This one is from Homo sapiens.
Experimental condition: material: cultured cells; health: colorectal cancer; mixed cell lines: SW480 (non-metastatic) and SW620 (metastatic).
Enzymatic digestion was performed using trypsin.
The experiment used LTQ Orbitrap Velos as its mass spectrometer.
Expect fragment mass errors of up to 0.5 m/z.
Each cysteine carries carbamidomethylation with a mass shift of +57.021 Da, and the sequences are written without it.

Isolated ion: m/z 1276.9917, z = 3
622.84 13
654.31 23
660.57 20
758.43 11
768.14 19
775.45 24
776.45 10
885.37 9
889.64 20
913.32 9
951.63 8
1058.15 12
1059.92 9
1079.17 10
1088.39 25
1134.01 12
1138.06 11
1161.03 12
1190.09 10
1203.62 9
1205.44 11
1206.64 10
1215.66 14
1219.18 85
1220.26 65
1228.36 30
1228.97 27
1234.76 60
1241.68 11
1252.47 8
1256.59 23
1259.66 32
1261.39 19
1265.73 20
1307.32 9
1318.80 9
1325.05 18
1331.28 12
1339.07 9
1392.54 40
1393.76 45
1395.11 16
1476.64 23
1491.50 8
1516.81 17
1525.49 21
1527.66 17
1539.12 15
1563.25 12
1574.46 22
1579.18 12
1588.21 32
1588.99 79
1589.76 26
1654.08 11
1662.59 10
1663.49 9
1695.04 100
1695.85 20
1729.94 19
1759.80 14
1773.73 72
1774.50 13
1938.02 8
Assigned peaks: 654.31: y6+, 1392.54: y14+, 1938.02: y19+, 1228.97: y24++, 1527.66: y29++, 1654.08: y31++ +HD, 660.57: b5+, 775.45: b6+ +D, 1088.39: b19++, 1219.18: b21++ +YV, 1395.11: b25++, 1539.12: b28++ +STV, 1588.21: b29++ +V, 1773.73: b33++, 758.43: b6-NH3+, 1259.66: b10-NH3+, 1759.80: b15-H2O+, 1079.17: b19-H2O++, 889.64: b15++ or y26+++, 776.45: b6+ M+1
Best candidate: IRRPHDYQPLPGMSENPSVYVPGVVSTVVPDSAHK
Match confidence: 0.90
PTMs: none
Mass error: +3.0 ppm
Bonds covered: 11 of 34
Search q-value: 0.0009
Source protein: Splicing factor U2AF 65 kDa subunit (U2AF2, P26368)
Residues: 226-260
Neutral mass: 3827.953 Da